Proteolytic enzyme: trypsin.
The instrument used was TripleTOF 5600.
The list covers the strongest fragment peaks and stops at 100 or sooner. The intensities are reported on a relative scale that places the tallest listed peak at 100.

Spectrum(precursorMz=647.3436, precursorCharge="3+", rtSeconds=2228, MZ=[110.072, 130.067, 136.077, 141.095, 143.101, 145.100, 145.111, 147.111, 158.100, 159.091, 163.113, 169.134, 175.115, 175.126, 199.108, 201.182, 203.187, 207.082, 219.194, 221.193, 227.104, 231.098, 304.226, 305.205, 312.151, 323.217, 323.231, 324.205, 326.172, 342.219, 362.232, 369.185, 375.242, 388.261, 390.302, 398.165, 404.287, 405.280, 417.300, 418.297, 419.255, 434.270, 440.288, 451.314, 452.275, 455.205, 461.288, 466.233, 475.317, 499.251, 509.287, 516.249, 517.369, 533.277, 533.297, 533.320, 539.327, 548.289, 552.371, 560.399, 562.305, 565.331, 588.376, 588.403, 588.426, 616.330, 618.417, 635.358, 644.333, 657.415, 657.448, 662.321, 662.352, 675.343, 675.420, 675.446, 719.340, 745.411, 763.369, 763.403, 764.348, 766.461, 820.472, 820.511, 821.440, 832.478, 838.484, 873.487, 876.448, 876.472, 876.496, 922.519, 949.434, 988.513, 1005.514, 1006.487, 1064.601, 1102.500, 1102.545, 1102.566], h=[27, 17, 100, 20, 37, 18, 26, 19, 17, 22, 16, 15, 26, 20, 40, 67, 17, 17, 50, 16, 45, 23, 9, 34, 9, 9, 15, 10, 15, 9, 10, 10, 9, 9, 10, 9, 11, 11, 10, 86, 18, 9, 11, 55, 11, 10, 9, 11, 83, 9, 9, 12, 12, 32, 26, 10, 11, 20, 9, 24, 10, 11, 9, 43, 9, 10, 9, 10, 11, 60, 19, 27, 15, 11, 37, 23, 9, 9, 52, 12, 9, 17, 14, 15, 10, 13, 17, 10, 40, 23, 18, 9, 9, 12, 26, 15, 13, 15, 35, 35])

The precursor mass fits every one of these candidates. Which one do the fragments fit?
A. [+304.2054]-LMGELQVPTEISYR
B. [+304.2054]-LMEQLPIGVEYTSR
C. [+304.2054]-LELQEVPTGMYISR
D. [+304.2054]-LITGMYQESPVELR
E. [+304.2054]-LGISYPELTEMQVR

E, namely [+304.2054]-LGISYPELTEMQVR. b and y ions matched in the spectrum: 1 for A, 1 for B, 2 for C, 1 for D and 12 for E.

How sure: 99%
Assigned peaks:
136.077 imm. Y
390.302 a1
418.297 b1
475.317 b2
533.277 y4
560.399 a3
588.403 b3
657.415 b4-H2O
662.321 y5
675.446 b4
763.369 y6
820.472 b5-H2O
838.484 b5
876.472 y7
1005.514 y8
1064.601 b7
1102.566 y9